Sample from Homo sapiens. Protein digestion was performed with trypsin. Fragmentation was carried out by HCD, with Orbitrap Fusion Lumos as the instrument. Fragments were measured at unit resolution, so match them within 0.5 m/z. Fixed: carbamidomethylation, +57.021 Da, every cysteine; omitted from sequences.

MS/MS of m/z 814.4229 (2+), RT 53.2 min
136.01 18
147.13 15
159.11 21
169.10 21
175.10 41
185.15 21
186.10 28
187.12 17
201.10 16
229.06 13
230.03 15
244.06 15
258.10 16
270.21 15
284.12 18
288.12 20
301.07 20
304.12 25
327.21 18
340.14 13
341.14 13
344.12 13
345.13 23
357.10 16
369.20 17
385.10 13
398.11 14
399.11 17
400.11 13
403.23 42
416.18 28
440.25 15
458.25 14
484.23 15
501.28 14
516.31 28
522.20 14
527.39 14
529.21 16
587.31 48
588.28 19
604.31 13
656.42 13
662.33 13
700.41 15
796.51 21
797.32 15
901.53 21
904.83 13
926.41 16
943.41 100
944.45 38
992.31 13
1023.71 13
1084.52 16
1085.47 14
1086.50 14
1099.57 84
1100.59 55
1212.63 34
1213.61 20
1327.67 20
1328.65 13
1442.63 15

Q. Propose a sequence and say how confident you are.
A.
1. ANDDLK[+27.9949]ENIAIVER [90%]

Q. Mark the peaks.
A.
m/z 169.10: b2-NH3
m/z 175.10: y1
m/z 186.10: b2
m/z 284.12: b3-NH3
m/z 301.07: b3
m/z 304.12: y2
m/z 398.11: b4-H2O
m/z 399.11: b4-NH3
m/z 403.23: y3
m/z 416.18: b4
m/z 501.28: a5
m/z 516.31: y4
m/z 529.21: b5
m/z 587.31: y5
m/z 588.28: y5 isotope
m/z 700.41: y6
m/z 926.41: y8-NH3
m/z 943.41: y8
m/z 944.45: y8 isotope
m/z 1084.52: a10
m/z 1099.57: y9
m/z 1100.59: y9 isotope
m/z 1212.63: y10
m/z 1213.61: y10 isotope
m/z 1327.67: y11
m/z 1328.65: y11 isotope
m/z 1442.63: y12

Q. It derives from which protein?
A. Myosin-6 (MYH6, P13533), residues 1665 to 1678; the same sequence is also encoded elsewhere (other genes: 1).